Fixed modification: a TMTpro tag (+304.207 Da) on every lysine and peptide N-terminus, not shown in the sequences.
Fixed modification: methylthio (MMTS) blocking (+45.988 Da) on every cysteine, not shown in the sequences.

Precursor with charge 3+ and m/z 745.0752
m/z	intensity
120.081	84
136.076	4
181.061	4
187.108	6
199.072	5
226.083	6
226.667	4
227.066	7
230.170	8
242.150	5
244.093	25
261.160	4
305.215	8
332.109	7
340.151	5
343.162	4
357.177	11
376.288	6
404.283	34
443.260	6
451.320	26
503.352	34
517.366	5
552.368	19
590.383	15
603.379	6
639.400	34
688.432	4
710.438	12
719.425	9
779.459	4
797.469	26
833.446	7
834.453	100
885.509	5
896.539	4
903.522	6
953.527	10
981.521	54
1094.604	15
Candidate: VVSEDFLQDVSASTK (confidence 0.99)
Mods: only the fixed ones
Elemental formula: C86[13C]14H163N19[15N]4O33
Calculated monoisotopic mass: 2232.2135 Da
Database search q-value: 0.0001
From protein: Poly [ADP-ribose] polymerase 1 (PARP1, P09874)
Protein positions: 453-467
Organism: Homo sapiens
Interpreted peaks: {"120.081": "imm. F", "187.108": "internal-VS", "242.150": "internal-LQ", "244.093": "internal-QD", "261.160": "internal-FL", "305.215": "tag ion", "332.109": "internal-SED", "343.162": "internal-QDV", "357.177": "internal-LQD", "376.288": "a1", "404.283": "b1", "451.320": "y1", "503.352": "b2", "552.368": "y2", "590.383": "b3", "639.400": "y3", "710.438": "y4", "719.425": "b4", "779.459": "y5-H2O", "797.469": "y5", "834.453": "b5", "896.539": "y6", "953.527": "a6", "981.521": "b6", "1094.604": "b7"}

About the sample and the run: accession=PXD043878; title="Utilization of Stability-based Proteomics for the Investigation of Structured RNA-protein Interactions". Sample species: Homo sapiens. Recorded for this sample: strain: LNCaP; material: nuclear lysate. Protein cleavage by trypsin. Measured on Orbitrap Exploris 480 (HCD).